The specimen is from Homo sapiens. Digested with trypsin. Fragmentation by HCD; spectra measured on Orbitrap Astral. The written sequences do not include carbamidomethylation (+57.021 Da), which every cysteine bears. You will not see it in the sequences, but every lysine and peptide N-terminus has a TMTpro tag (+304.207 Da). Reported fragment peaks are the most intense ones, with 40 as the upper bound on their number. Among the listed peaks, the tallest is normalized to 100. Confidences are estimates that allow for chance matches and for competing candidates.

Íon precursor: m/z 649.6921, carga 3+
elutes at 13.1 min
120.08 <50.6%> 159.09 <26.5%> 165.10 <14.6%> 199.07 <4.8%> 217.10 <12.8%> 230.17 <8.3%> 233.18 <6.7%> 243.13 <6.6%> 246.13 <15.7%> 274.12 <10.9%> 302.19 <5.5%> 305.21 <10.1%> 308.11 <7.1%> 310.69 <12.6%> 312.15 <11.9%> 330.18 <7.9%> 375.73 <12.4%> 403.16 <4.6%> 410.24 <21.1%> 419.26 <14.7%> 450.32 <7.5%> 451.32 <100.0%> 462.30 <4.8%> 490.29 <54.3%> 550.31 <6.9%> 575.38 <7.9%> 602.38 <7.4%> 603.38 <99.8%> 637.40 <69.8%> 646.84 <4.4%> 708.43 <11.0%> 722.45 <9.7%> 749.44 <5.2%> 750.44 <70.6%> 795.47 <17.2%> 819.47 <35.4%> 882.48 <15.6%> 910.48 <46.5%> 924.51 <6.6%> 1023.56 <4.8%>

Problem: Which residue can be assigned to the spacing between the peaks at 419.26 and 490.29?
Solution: The two peaks differ by 71.03; this matches alanine (A), residue mass 71.04.

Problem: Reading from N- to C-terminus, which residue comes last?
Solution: The residue is lysine (K).

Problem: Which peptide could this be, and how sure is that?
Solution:
#1 NALFCLESAWK (near certain)

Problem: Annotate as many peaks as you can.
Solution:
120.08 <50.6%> [imm F] 159.09 <26.5%> [imm W] 165.10 <14.6%> [?] 199.07 <4.8%> [?] 217.10 <12.8%> [?] 230.17 <8.3%> [?] 233.18 <6.7%> [?] 243.13 <6.6%> [internal LE] 246.13 <15.7%> [internal CL-CO] 274.12 <10.9%> [internal CL] 302.19 <5.5%> [?] 305.21 <10.1%> [cleaved tag] 308.11 <7.1%> [internal FC] 310.69 <12.6%> [y2-NH3++] 312.15 <11.9%> [?] 330.18 <7.9%> [?] 375.73 <12.4%> [?] 403.16 <4.6%> [internal CLE] 410.24 <21.1%> [?] 419.26 <14.7%> [b1] 450.32 <7.5%> [?] 451.32 <100.0%> [y1] 462.30 <4.8%> [a2] 490.29 <54.3%> [b2] 550.31 <6.9%> [?] 575.38 <7.9%> [a3] 602.38 <7.4%> [?] 603.38 <99.8%> [b3] 637.40 <69.8%> [y2] 646.84 <4.4%> [?] 708.43 <11.0%> [y3] 722.45 <9.7%> [a4] 749.44 <5.2%> [?] 750.44 <70.6%> [b4] 795.47 <17.2%> [y4] 819.47 <35.4%> [?] 882.48 <15.6%> [a5] 910.48 <46.5%> [b5] 924.51 <6.6%> [y5] 1023.56 <4.8%> [b6]